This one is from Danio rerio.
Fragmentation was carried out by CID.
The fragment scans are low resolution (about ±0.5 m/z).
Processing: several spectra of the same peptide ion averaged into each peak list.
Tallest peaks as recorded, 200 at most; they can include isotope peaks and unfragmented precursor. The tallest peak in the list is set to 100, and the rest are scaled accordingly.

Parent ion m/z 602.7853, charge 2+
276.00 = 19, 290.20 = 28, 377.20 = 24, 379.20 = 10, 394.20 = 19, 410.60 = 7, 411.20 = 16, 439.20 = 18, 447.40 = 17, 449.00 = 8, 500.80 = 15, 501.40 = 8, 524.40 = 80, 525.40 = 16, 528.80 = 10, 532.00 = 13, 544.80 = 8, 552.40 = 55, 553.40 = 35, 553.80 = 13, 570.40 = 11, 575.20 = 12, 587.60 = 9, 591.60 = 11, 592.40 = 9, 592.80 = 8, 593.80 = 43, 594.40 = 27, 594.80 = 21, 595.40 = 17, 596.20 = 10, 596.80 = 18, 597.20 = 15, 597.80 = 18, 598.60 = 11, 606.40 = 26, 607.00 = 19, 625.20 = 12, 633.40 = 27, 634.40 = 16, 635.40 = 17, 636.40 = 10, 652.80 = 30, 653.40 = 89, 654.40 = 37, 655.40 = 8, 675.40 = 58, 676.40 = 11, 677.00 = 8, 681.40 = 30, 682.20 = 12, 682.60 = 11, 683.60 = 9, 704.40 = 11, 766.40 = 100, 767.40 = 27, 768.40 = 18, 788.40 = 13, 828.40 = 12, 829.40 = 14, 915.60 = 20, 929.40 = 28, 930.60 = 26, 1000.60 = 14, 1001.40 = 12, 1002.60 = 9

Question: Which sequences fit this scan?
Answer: GFAYIEFSDR
Probability: 0.99

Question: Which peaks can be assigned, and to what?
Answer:
- 290.20: y2
- 377.20: y3
- 524.40: y4
- 653.40: y5
- 766.40: y6
- 929.40: y7
- 1000.60: y8
- 500.80: y8++
- 276.00: b3
- 439.20: b4
- 552.40: b5
- 681.40: b6
- 828.40: b7
- 915.60: b8
- 411.20: a4
- 593.80: precursor-H2O++
- 525.40: y4 13C
- 654.40: y5 13C
- 767.40: y6 13C

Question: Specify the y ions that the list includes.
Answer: y2, y3, y4, y5, y6, y7 and y8.